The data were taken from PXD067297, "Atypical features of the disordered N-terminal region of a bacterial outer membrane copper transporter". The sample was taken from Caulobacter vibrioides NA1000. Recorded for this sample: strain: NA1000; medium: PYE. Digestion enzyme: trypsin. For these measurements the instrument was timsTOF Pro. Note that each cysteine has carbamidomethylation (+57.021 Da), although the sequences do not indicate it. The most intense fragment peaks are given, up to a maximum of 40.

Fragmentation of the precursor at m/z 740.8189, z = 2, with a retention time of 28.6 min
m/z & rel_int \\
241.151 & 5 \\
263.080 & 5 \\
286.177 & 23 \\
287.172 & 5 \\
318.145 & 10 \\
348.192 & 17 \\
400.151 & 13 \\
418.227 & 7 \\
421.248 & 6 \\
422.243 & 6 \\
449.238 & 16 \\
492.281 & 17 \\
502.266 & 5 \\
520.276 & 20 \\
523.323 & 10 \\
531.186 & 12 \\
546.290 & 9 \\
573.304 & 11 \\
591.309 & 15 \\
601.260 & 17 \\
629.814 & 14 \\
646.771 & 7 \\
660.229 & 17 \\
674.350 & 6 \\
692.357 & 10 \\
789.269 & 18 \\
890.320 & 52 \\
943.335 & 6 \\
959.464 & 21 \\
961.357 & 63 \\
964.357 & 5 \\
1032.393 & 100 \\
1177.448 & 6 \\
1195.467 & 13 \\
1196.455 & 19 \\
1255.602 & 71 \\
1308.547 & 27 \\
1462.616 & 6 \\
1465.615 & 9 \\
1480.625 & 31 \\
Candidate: TALYAATEEMHDE
Probability: 0.99
Elemental formula: C62H93N15O25S | Cleavages seen: 9 of 12 | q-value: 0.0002 | Precursor neutral mass: 1479.623 Da
Fragment annotation: y3 at 400.151, y4 at 531.186, y5 at 660.229, y6 at 789.269, y7 at 890.320, y8 at 961.357, y9 at 1032.393, y10 at 1195.467, y11 at 1308.547, b3 at 286.177, b4 at 449.238, b5 at 520.276, b6 at 591.309, b7 at 692.357, y8-H2O at 943.335, y10-H2O at 1177.448, b5-H2O at 502.266, b6-H2O at 573.304, b7-H2O at 674.350, a5 at 492.281, precursor at 1480.625, int(ALY) at 348.192